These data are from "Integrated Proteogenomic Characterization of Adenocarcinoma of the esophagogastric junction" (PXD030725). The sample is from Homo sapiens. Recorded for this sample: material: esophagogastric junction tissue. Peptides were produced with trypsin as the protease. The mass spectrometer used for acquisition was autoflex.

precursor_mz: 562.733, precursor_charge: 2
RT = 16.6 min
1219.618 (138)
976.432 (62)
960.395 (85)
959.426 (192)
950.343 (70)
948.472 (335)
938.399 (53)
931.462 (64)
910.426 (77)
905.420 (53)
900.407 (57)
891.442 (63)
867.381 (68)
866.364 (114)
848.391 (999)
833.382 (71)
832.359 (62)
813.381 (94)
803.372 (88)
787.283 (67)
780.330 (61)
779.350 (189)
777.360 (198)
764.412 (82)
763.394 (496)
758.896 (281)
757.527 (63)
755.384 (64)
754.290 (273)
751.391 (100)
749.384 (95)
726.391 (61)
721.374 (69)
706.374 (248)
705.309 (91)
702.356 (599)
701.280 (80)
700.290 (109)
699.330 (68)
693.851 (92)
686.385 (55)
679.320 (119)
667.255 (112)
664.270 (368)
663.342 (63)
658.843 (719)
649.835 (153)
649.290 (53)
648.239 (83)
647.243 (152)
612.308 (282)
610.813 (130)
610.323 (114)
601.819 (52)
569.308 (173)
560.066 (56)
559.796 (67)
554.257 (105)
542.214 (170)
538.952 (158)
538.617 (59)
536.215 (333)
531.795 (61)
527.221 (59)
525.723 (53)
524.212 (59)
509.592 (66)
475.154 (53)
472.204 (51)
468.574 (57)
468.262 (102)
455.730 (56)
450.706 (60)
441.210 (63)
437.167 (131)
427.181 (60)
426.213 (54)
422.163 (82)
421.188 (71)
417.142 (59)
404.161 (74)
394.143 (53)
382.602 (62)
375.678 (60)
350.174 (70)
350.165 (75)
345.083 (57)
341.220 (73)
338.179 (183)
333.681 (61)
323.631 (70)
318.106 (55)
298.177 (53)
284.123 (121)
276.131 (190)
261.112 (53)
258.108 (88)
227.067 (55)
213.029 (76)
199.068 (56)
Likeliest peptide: ADALSMDNC[Carbamidomethyl]K
Probability: 90%
Also possible: nothing close
Mods: carbamidomethylation on C9; Chemical formula: C43H73N13O18S2; Monoisotopic mass: 1123.4638 Da; Intensity explained: 9%; Source protein: DnaJ homolog subfamily B member 14 (DNAJB14, Q8TBM8); Protein positions: 358-367; Organism: Homo sapiens; Measured neutral mass: 1123.451 Da; Residues whose order the peaks leave open: N8-K10
Labelled peaks:
ion	m/z
y4	536.215
y6	754.290
y5	667.255
b3	258.108
y3-NH3	404.161
y3	421.188
y7	867.381
y9(2+)	527.221
y8	938.399